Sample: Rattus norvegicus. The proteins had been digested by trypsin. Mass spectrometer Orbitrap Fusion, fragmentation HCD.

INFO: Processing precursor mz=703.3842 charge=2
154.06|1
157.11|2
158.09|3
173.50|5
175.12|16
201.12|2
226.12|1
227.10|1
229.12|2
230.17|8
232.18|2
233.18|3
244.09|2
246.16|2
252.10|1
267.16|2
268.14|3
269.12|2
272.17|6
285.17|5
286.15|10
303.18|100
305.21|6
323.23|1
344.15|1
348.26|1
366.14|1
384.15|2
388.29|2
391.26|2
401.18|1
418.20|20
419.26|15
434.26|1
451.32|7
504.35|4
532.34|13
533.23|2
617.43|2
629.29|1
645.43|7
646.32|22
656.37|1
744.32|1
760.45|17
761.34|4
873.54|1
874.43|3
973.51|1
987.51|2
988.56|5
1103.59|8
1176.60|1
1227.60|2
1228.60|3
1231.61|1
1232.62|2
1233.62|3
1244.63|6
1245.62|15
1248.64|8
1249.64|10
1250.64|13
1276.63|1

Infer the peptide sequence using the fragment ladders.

A precursor at m/z 703.3842 with charge 2+ means a neutral mass of 1404.754 Da.

The y-ion series, read from the C-terminus, with a start of 19.018 (water plus a proton):
y1 175.12: +156.10 = R
y2 303.18: +128.06 = Q
y3 418.20: +115.02 = D
y4 533.23: +115.03 = D
y5 646.32: +113.09 = L/I
y6 761.34: +115.02 = D
y7 874.43: +113.09 = L/I
y8 987.51: +113.08 = L/I
The whole peptide (MH+) lies 418.25 above the last y ion, matching N with the terminal +304.21

b ions: N-terminus first, starting mass one proton (1.007):
b1 419.26: +418.25 = N with the terminal +304.21
b2 532.34: +113.08 = L/I
b3 645.43: +113.09 = L/I
b4 760.45: +115.02 = D
b5 873.54: +113.09 = L/I
b6 988.56: +115.02 = D
b7 1103.59: +115.03 = D
Last b ion to MH+ minus water: 284.16 = maybe Q + R; order not shown

For the matched peptide, [TMTpro]-NLIDLDDQR, the calculated mass is 1404.753 Da. The mass differences alone cannot distinguish L from I.

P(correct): 99%
Fragment ions: 157.11 [y1-H2O+], 158.09 [y1-NH3+], 175.12 [y1+], 201.12 [int(ID-CO)], 229.12 [int(ID)], 244.09 [int(DQ)], 285.17 [y2-H2O+], 286.15 [y2-NH3+], 303.18 [y2+], 305.21 [tag ion], 344.15 [int(DLD)], 391.26 [a1+], 401.18 [y3-NH3+], 418.20 [y3+], 419.26 [b1+], 504.35 [a2+], 532.34 [b2+], 533.23 [y4+], 617.43 [a3+], 629.29 [y5-NH3+], 645.43 [b3+], 646.32 [y5+], 744.32 [y6-NH3+], 760.45 [b4+], 761.34 [y6+], 873.54 [b5+], 874.43 [y7+], 987.51 [y8+], 988.56 [b6+], 1103.59 [b7+]